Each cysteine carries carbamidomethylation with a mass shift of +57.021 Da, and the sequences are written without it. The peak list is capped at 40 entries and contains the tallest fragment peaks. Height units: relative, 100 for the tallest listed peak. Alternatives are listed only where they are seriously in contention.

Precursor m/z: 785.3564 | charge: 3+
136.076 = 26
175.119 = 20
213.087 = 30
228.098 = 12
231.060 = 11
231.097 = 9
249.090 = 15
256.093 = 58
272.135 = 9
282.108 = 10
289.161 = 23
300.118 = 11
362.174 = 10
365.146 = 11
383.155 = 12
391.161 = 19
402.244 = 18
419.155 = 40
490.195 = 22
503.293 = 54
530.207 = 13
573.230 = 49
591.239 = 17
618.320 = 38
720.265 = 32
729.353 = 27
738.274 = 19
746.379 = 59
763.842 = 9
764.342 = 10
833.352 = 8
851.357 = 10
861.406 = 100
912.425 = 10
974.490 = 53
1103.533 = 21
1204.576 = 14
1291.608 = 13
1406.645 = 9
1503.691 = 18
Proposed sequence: (+42.01)-NDYATMLPDSTEIDQDTINR, probability 99%
Chemical formula: C97H152N26O40S
Precursor mass error: +4.0 ppm
Matched intensity: 68%
From protein: Collagen alpha-2(VI) chain (COL6A2, P12110)
Organism: Homo sapiens
Marked peaks:
136.076	Y immonium
175.119	y1
213.087	PD internal
231.097	TE internal
272.135	y2-NH3
282.108	PDS-H2O internal
289.161	y2
300.118	PDS internal
402.244	y3
503.293	y4
530.207	PDSTE internal
618.320	y5
720.265	b6-H2O
729.353	y6-NH3
738.274	b6
746.379	y6
833.352	b7-H2O
851.357	b7
861.406	y7
974.490	y8
1103.533	y9
1204.576	y10
1291.608	y11
1406.645	y12
1503.691	y13

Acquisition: The sample material stems from Homo sapiens. Conditions of this sample: clinical group: histologically normal; time: adult; material: testis; extract: SDS-PAGE gel protein fractionation; method: gel fractionation, LTQ Orbitrap Elite; fraction: 06. The peptides come from proteins digested with trypsin. Precursors were fragmented using HCD.